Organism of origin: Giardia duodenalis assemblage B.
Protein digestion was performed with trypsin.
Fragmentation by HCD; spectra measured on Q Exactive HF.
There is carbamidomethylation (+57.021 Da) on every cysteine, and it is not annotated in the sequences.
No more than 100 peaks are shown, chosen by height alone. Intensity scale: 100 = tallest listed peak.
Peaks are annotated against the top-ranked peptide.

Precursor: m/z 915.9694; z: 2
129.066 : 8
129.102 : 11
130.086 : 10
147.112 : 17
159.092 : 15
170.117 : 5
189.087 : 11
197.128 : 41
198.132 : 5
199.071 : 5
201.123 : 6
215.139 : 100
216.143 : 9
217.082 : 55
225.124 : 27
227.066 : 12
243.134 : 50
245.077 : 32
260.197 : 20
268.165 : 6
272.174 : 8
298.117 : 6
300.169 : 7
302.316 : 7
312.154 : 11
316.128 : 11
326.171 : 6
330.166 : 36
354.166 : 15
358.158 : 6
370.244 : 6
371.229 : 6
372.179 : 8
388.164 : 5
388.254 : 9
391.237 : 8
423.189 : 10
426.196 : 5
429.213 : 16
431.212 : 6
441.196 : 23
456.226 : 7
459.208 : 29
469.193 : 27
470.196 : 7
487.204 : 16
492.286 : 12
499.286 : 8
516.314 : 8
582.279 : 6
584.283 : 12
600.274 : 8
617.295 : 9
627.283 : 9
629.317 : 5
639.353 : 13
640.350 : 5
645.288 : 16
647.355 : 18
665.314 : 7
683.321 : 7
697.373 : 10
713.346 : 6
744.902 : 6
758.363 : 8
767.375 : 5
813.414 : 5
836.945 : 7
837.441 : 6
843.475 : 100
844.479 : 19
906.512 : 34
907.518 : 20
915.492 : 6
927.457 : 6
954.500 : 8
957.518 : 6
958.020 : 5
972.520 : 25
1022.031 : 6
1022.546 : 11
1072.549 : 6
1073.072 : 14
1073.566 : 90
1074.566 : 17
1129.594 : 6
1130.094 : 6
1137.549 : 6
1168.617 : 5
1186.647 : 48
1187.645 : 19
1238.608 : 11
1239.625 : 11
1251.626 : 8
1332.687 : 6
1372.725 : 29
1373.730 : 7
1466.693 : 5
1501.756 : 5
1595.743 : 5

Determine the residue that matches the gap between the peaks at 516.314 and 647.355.
The residue matching the gap of 131.041 is methionine (M), residue mass 131.040.

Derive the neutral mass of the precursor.
1829.924 Da; that is (m/z − 1.00728) times 2.

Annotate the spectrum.
y1 +K	147.11
y2 +I	260.20
y3 +Q	388.25
y4 +Q	516.31
y5 +M	647.36
y7 +PV	843.48
y8 +E	972.52
y9 +T	1073.57
y10 +L	1186.65
y11 +W	1372.73
y12 +E	1501.76
b2 +SE	217.08
b3 +L	330.17
b4 +E	459.21
b5 +W	645.29
b6 +L	758.36
y1-H2O	129.10
y1-NH3	130.09
y3-H2O	370.24
y3-NH3	371.23
y4-NH3	499.29
y8-H2O	954.50
b2-H2O	199.07
b3-H2O	312.15
b4-H2O	441.20
b5-H2O	627.28
a2	189.09
a4	431.21
a5	617.30
int(PV)	197.13
int(LT)	215.14
int(EL-H2O)	225.12
int(EL)	243.13
int(WL-CO)	272.17
int(EW-H2O)	298.12
int(WL)	300.17
int(EW)	316.13
int(EPV)	326.17
int(ELE-H2O)	354.17
int(ELE)	372.18
int(MQQ)	388.16
int(LEW)	429.21
int(PVMQ)	456.23
int(PVMQQ)	584.28
int(PVMQQI)	697.37
immonium W	159.09
int(PV) M+1	198.13
int(LT) M+1	216.14
y7 M+1	844.48
y9 M+1	1074.57
y10 M+1	1187.65
y11 M+1	1373.73

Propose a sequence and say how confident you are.
SELEWLTEPVMQQIK (confidence 0.99)

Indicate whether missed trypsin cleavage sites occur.
None were missed.

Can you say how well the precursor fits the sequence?
Theoretical m/z 915.9689; mass error +0.5 ppm.

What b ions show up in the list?
b2, b3, b4, b5 and b6.